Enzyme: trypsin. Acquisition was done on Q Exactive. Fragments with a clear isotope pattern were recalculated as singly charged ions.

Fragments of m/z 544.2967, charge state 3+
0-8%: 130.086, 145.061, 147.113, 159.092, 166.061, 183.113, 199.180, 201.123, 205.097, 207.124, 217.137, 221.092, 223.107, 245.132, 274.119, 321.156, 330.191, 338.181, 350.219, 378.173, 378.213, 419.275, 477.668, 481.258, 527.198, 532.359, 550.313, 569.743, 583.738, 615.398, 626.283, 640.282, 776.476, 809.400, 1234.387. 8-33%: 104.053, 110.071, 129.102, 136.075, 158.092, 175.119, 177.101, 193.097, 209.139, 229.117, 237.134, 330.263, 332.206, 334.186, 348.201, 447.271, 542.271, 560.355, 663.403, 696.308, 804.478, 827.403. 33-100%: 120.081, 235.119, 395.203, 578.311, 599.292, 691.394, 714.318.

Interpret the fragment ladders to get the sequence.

The precursor m/z of 544.2967 at charge 3+ translates to a neutral mass of 1629.868 Da.

y series, read from the C-terminus, beginning at water plus a proton (19.018):
y1 175.119: +156.101 = R
y2 338.181: +163.062 = Y
y3 395.203: +57.022 = G
y4 542.271: +147.068 = F
y5 599.292: +57.021 = G
y6 714.318: +115.026 = D
y7 827.403: +113.085 = L/I
Last y -> MH+ (whole peptide): 803.47 = residues not identified by this step

Reading from the N-terminal end, the b series starts at a proton (1.007):
b? 348.201: +347.194 = residues not identified by this step
b? 447.271: +99.070 = V
b? 560.355: +113.084 = L/I
b? 691.394: +131.039 = M
b? 804.478: +113.084 = L/I

What the steps support is [347.194 Da]VLMLLDGFGYR; they leave the rest open. L stands for leucine or isoleucine, which have the same mass.

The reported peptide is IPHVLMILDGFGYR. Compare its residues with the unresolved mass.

IPH accounts for the 347.194 gap (calc. 347.196).
Its calculated mass is 1629.870 Da, and the precursor gives 1629.868.

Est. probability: 99%
Peak assignments: [(599.292, "y5"), (714.318, "y6"), (691.394, "b6"), (120.081, "F immonium"), (395.203, "y3"), (235.119, "int. PH"), (578.311, "int. PHVLM"), (447.271, "b4"), (136.075, "Y immonium"), (827.403, "y7"), (175.119, "y1"), (804.478, "b7"), (110.071, "H immonium"), (542.271, "y4"), (560.355, "b5"), (334.186, "int. PHV"), (696.308, "y6-H2O"), (237.134, "int. HV"), (348.201, "b3"), (158.092, "y1-NH3"), (193.097, "int. GY-CO"), (209.139, "int. HV-CO"), (229.117, "int. LD"), (104.053, "M immonium"), (177.101, "int. GF-CO"), (663.403, "a6"), (481.258, "int. HVLM"), (350.219, "int. HVL"), (321.156, "y2-NH3"), (378.173, "y3-NH3"), (201.123, "int. LD-CO"), (809.400, "y7-H2O"), (338.181, "y2"), (419.275, "a4"), (221.092, "int. GY"), (330.191, "b3-H2O"), (245.132, "int. LM"), (217.137, "int. LM-CO"), (205.097, "int. GF"), (532.359, "a5"), (207.124, "int. PH-CO")]